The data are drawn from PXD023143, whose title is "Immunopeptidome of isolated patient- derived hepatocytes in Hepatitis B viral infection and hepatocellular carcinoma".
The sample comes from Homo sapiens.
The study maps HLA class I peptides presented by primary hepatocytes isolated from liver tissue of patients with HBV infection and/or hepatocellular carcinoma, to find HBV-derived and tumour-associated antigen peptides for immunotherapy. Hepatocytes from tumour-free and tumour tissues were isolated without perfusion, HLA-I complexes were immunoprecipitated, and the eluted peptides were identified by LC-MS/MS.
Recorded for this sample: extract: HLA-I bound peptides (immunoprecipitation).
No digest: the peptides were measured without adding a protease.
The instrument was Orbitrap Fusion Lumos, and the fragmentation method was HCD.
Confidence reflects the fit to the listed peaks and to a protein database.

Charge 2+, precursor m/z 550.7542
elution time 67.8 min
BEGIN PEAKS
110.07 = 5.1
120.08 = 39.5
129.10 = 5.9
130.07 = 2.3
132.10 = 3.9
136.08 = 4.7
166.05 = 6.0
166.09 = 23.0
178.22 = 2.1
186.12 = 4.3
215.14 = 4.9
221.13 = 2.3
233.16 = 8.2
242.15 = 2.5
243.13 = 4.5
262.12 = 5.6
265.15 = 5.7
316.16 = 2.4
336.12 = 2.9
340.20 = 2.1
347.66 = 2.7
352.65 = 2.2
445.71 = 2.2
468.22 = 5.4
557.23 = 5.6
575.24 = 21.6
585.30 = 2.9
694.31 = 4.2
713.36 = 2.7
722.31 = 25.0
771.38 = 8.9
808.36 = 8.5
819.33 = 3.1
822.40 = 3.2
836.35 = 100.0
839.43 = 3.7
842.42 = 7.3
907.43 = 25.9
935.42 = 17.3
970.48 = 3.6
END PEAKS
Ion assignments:
y1 166.09
y2 265.15
b5 575.24
b6 722.31
b7 836.35
b8 935.42
b8 2+ 468.22
b5-H2O 557.23
b6-H2O 2+ 352.65
b7-NH3 819.33
a6 694.31
a7 808.36
a8 907.43
internal FN 262.12
F immonium 120.08
Rank 1: DRDSTFNVF [99%]
Formula: C48H69N13O17; Calculated monoisotopic mass: 1099.4934 Da; Precursor error: +0.4 ppm; Protein match: Peptidyl-prolyl cis-trans isomerase FKBP9 (FKBP9, O95302)